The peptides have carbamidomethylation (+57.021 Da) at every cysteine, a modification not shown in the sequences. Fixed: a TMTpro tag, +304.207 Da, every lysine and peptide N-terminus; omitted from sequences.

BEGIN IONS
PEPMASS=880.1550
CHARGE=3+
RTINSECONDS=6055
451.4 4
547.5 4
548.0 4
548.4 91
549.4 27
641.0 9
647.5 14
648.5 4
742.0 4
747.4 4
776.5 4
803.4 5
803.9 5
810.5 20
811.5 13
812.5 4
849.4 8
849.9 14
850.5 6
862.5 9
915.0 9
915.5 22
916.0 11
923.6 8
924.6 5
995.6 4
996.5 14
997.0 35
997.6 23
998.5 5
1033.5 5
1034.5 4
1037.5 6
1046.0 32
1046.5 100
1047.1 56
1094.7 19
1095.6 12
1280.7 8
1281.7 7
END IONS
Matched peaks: 451.4 (y(1) +K); 548.4 (y(2) +P); 647.5 (y(3) +V); 810.5 (y(4) +Y); 923.6 (y(5) +I); 924.6 (b(6)); 995.6 (b(7) +A); 1280.7 (b(9) +VW); 641.0 (b(9)^2+); 915.0 (b(15)^2+); 996.5 (b(16)^2+ +Y); 1046.5 (b(17)^2+ +V); 1094.7 (b(8) or b(18)^2+); 549.4 (y(2) iso1); 648.5 (y(3) iso1); 811.5 (y(4) iso1); 1281.7 (b(9) iso1)
Possible peptides:
* FASLNSAVWSGGSFIYVPK, confident, 99%
Mods: only the fixed ones | Molecular formula: C113[13C]14H190N24[15N]4O32 | Calculated mass: 2637.4452 Da | Precursor mass error: -0.8 ppm | From protein: Iron-sulfur cluster assembly protein SufB (KY5_1846c, A0A291Q605) | Protein's organism: Streptomyces formicae | Residues whose order the peaks leave open: F1-S6, V8-W9, S10-F14

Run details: Organism: Streptomyces formicae. The sample was digested using trypsin. Acquired on Orbitrap Eclipse with CID. Fragment tolerance: 0.5 m/z.